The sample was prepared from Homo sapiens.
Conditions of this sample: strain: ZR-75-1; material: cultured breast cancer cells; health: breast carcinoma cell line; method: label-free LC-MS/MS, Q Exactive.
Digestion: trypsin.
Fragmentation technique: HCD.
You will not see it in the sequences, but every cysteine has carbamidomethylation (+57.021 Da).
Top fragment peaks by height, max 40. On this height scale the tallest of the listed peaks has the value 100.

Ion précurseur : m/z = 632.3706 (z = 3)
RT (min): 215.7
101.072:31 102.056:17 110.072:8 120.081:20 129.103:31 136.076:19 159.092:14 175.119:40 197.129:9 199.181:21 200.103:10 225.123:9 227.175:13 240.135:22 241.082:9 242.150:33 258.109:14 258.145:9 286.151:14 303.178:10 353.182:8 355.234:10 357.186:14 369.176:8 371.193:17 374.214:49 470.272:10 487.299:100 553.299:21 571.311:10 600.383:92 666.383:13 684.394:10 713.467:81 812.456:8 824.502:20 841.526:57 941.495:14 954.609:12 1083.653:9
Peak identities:
175.119 y1
303.178 y2
374.214 y3
487.299 y4
600.383 y5
713.467 y6
841.526 y7
954.609 y8
1083.653 y9
258.145 b2
571.311 b5
684.394 b6
812.456 b7
941.495 b8
286.151 y2-NH3
357.186 y3-NH3
470.272 y4-NH3
824.502 y7-NH3
240.135 b2-H2O
369.176 b3-H2O
553.299 b5-H2O
666.383 b6-H2O
102.056 a1
199.181 internal-LL-CO
200.103 internal-AQ
227.175 internal-LL
242.150 internal-LQ
258.109 internal-QE
353.182 internal-LQE-H2O
355.234 internal-LLQ
371.193 internal-LQE
101.072 Q immonium
Match: EKEALLQELQLIIAQR (99%)
PTMs: none; Elemental formula: C84H147N23O26; Theoretical neutral mass: 1894.0888 Da; Precursor mass error: +0.6 ppm; Explained intensity: 87%; Protein match: Protein WWC3 (WWC3, Q9ULE0); Location: 400-415; Order taken from the database: E1-K2, E3-L5